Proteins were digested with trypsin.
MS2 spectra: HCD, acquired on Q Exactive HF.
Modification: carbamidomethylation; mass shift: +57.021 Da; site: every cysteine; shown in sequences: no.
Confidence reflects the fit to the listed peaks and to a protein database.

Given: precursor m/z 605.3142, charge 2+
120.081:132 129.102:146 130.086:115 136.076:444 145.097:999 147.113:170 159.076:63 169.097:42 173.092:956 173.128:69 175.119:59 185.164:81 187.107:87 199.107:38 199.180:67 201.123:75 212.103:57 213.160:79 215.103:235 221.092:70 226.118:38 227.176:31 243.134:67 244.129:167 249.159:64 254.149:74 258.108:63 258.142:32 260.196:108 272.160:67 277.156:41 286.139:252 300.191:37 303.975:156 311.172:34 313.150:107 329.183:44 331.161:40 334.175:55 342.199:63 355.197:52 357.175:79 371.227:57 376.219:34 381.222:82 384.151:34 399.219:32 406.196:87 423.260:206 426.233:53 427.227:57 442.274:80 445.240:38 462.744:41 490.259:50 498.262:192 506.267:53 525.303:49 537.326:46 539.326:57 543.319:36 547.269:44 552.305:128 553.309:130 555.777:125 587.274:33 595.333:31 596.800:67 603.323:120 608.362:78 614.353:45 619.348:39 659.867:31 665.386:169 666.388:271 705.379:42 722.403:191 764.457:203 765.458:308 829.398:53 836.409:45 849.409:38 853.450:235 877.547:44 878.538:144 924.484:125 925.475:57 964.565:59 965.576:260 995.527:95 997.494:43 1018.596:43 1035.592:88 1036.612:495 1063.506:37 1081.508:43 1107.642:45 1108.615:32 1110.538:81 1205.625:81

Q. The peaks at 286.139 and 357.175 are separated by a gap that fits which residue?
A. The difference is 71.036, which corresponds to alanine (A), residue mass 71.037.

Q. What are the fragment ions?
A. 147.113: y1 +K | 381.222: y3 +PH | 537.326: y4 +R | 608.362: y5 +A | 722.403: y6 +N | 853.450: y7 +M | 427.227: y7^2 | 924.484: y8 +A | 462.744: y8^2 | 995.527: y9 +A | 498.262: y9^2 | 1110.538: y10 +D | 555.777: y10^2 | 215.103: b2 +VD | 286.139: b3 +A | 357.175: b4 +A | 829.398: b8 | 1063.506: b10 +PH | 129.102: y1-18 | 130.086: y1-17 | 705.379: y6-17 | 836.409: y7-17 | 547.269: y10-17^2 | 406.196: b8-18^2 | 187.107: a2 | 258.142: a3 | 329.183: a4 | 596.800: p-17^2 | 258.108: DAA internal

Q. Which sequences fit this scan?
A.
- VDAAMNARPHK, 0.99